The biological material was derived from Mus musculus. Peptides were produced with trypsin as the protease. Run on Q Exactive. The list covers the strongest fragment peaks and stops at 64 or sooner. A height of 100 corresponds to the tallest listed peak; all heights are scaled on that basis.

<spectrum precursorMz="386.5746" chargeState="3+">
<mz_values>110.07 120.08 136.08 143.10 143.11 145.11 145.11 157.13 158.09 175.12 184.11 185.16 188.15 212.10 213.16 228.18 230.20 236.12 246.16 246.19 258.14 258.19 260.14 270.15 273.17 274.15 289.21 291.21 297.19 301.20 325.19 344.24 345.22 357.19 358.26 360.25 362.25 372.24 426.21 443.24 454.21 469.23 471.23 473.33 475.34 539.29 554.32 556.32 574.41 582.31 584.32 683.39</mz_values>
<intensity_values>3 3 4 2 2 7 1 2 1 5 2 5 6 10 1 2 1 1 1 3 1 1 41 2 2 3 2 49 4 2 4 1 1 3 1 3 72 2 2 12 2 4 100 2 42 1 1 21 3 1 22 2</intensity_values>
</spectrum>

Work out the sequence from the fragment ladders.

For the precursor at m/z 386.5746 in charge state 3+, the neutral mass is 1156.702 Da.

Stepping through the y ions from the C-terminus, beginning from water plus a proton (19.018):
y1 291.21: +272.19 = K(+144.10)
y2 362.25: +71.04 = A
y3 475.34: +113.09 = L/I
y4 574.41: +99.07 = V
The whole peptide (MH+) lies 583.30 above the last y ion, matching an unread stretch

b series, reading in from the N-terminus, initial value a proton (1.007):
b1 260.14: +259.13 = D with the terminal +144.10
b2 357.19: +97.05 = P
b3 471.23: +114.04 = N
b4 584.32: +113.09 = L/I
b5 683.39: +99.07 = V
From the final b ion to the whole peptide (MH+ minus water): 456.31 = an unread stretch

The spectrum is assigned to [iTRAQ4plex]-DPNIVIAK[iTRAQ4plex], calculated mass 1156.706 Da. These steps cannot tell L from I.

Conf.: secure
Assigned peaks: 471.23 -> b(3), 362.25 -> y(2), 291.21 -> y(1), 475.34 -> y(3), 260.14 -> b(1), 584.32 -> b(4), 556.32 -> a(4), 443.24 -> a(3), 212.10 -> internal-PN, 145.11 -> whole tag, 185.16 -> internal-IV-CO, 325.19 -> internal-PNI, 357.19 -> b(2), 574.41 -> y(4), 454.21 -> b(3)-NH3, 184.11 -> internal-PN-CO, 683.39 -> b(5), 213.16 -> internal-IV, 345.22 -> y(2)-NH3, 344.24 -> y(2)-H2O